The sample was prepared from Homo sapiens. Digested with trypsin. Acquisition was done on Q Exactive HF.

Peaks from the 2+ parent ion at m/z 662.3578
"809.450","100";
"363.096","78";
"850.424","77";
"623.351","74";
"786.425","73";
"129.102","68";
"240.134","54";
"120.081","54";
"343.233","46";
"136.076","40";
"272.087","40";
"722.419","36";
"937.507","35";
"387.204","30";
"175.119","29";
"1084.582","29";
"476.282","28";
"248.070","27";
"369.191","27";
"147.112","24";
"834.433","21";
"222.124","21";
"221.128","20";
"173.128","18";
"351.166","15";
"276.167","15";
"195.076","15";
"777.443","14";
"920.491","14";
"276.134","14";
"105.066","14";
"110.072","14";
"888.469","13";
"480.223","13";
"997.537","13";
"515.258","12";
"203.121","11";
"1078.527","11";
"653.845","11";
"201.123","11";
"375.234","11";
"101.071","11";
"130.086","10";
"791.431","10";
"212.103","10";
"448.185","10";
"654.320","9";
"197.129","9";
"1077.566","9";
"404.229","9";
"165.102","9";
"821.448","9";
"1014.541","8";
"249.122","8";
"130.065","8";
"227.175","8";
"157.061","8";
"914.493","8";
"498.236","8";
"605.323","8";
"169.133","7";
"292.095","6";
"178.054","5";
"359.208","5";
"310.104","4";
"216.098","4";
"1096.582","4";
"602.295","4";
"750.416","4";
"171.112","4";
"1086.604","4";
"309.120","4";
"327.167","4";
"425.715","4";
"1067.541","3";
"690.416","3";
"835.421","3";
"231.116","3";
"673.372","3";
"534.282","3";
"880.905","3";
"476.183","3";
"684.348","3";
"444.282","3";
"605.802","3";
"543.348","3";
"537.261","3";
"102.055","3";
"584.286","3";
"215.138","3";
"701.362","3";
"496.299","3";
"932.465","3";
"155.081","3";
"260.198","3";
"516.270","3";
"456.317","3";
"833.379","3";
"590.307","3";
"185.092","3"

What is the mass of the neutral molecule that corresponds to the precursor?
Evaluating 2 × (m/z − 1.00728) gives 1322.701 Da.

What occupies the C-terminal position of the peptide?
R (arginine).

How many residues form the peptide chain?
A total of 11 residues.

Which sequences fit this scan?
{"(-17.03)-QKFQSVFTVTR": "very high, 99%"}

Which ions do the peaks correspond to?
[(175.119, "y1"), (276.167, "y2"), (375.234, "y3"), (476.282, "y4"), (623.351, "y5"), (722.419, "y6"), (809.450, "y7"), (937.507, "y8"), (1084.582, "y9"), (240.134, "b2"), (387.204, "b3"), (515.258, "b4"), (602.295, "b5"), (701.362, "b6"), (791.431, "y7-H2O"), (920.491, "y8-NH3"), (1067.541, "y9-NH3"), (534.282, "y9-NH3++"), (222.124, "b2-H2O"), (369.191, "b3-H2O"), (498.236, "b4-NH3"), (584.286, "b5-H2O"), (516.270, "b9-NH3++"), (359.208, "a3"), (673.372, "a6"), (653.845, "p-NH3++"), (404.229, "KFQ internal"), (101.071, "Q immonium"), (120.081, "F immonium")]

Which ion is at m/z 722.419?
The peak at m/z 722.419 belongs to y6, i.e. the last 6 residues (VFTVTR), charge 1+.

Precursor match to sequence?
That is an error of +2.1 ppm, since the calculated m/z is 662.3564.

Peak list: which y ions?
y1, y2, y3, y4, y5, y6, y7, y8 and y9.